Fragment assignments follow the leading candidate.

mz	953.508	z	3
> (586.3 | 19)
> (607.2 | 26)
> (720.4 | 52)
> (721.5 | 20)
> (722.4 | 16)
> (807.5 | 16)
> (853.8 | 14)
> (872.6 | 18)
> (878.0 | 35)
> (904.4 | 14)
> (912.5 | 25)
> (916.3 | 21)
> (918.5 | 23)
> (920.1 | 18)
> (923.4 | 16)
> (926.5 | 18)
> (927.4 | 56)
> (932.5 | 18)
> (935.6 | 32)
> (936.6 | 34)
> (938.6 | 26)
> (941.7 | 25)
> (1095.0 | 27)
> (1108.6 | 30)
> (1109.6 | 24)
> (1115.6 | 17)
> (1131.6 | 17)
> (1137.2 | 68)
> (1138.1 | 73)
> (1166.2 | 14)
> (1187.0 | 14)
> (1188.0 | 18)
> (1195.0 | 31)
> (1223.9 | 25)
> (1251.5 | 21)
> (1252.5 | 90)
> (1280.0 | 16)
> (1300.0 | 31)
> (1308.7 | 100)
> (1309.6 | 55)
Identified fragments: none
Proposed peptide: no confident match
Observed mass: 2857.502 Da

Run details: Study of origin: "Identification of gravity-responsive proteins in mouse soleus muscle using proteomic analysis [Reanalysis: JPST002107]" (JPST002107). The sample comes from Mus musculus. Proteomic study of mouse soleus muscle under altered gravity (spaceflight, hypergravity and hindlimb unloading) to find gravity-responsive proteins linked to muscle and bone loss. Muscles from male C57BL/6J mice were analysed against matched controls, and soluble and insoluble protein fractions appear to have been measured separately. Recorded for this sample: strain: C57BL/6J; material: soleus muscle; treatment: hindlimb unloading. Proteins were subjected to digestion with trypsin. The data come from LTQ Orbitrap Elite. Fragment masses are of low resolution, good to about 0.5 m/z.